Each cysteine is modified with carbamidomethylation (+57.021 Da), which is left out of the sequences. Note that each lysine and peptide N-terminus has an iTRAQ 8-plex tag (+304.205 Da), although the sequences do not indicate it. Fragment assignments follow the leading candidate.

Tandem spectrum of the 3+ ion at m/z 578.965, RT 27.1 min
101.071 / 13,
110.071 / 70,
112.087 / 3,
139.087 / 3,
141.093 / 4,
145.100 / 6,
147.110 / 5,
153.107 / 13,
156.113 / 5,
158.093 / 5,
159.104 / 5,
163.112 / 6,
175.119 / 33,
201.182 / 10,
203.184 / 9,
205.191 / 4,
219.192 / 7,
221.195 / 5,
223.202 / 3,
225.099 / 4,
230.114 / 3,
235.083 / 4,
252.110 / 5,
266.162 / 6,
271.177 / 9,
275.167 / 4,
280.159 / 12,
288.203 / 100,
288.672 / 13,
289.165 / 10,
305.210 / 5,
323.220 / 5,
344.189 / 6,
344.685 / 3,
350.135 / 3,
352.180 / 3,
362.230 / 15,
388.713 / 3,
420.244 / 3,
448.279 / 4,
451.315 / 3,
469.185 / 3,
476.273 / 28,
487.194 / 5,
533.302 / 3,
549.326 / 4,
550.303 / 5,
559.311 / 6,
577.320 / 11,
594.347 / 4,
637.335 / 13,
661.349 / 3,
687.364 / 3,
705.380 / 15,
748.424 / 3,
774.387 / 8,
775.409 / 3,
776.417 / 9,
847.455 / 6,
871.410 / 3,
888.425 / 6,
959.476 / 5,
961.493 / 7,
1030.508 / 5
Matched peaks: imm Q = 101.07, imm H = 110.07, imm R-NH3 = 112.09, y1-NH3 = 158.09, y1 = 175.12, int(HS) = 225.10, int(TQ) = 230.11, int(NH) = 252.11, y2-NH3 = 271.18, y2 = 288.20, tag ion = 305.21, int(SFD) = 350.14, b1 = 362.23, a2 = 448.28, b2 = 476.27, int(HSFD) = 487.19, a3 = 549.33, y4 = 550.30, b3-H2O = 559.31, b3 = 577.32, y5 = 637.34, b4-H2O = 687.36, b4 = 705.38, a5 = 748.42, y6 = 774.39, b5 = 776.42, b6 = 847.46, y7-NH3 = 871.41, y7 = 888.43, y8 = 959.48, b7 = 961.49, y9 = 1030.51
Possible peptides:
* GNTQAANHSFDIR: almost certain
Chemical formula: C66[13C]7H115N24[15N]O24
Intensity explained: 70%
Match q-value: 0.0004
Measured neutral mass: 1733.873 Da
Residues whose order the peaks leave open: F10-D11

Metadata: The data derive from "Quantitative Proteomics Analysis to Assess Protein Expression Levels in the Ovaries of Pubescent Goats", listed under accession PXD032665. The sample was obtained from Capra hircus. Sample conditions: strain: Anhui white goat; material: ovary; itraq mix: prepubertal and pubertal ovaries. The digesting enzyme was trypsin. Measured on Q Exactive HF.